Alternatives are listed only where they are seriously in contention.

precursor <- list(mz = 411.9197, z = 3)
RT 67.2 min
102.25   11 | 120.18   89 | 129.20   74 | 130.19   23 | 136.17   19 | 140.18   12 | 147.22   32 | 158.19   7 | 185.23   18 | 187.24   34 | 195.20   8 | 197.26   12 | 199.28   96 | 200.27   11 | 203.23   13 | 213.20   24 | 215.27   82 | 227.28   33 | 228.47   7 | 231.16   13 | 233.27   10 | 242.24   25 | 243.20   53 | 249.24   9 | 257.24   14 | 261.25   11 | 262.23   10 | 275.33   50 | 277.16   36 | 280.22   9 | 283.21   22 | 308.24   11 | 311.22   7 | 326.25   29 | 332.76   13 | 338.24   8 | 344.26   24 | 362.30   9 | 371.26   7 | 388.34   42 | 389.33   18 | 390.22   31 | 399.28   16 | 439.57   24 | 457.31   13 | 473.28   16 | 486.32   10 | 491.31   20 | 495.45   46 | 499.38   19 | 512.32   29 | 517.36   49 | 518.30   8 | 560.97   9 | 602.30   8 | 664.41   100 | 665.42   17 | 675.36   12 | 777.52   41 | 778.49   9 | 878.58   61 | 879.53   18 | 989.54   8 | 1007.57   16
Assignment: ILETLFEIKK
Confidence: 0.99
Competing matches: none found
Mods: none | Mass error: -0.6 ppm | Explained intensity: 51% | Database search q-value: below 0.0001 | Neutral mass: 1232.737 Da | Order not fixed by the main ion series: none
Interpreted peaks: 120.18 = Imm-F, 129.20 = y1-H2O+, 147.22 = y1+, 199.28 = a2+, 227.28 = b2+, 257.24 = y2-H2O+, 275.33 = y2+, 332.76 = y5++, 338.24 = b3-H2O+, 371.26 = y3-NH3+, 388.34 = y3+, 457.31 = b4+, 499.38 = y4-H2O+, 517.36 = y4+, 518.30 = y4+ isotope, 560.97 = y9++, 664.41 = y5+, 665.42 = y5+ isotope, 777.52 = y6+, 778.49 = y6+ isotope, 878.58 = y7+, 879.53 = y7+ isotope, 989.54 = y8-H2O+, 1007.57 = y8+

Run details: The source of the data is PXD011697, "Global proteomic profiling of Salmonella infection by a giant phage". In terms of species, the sample is from Salmonella phage SPN3US. Recorded for this sample: material: cells; medium: M9CA medium with glucose. Digestion of the proteins employed trypsin. Recorded on Orbitrap Fusion Lumos. Fragment tolerance: 0.5 m/z.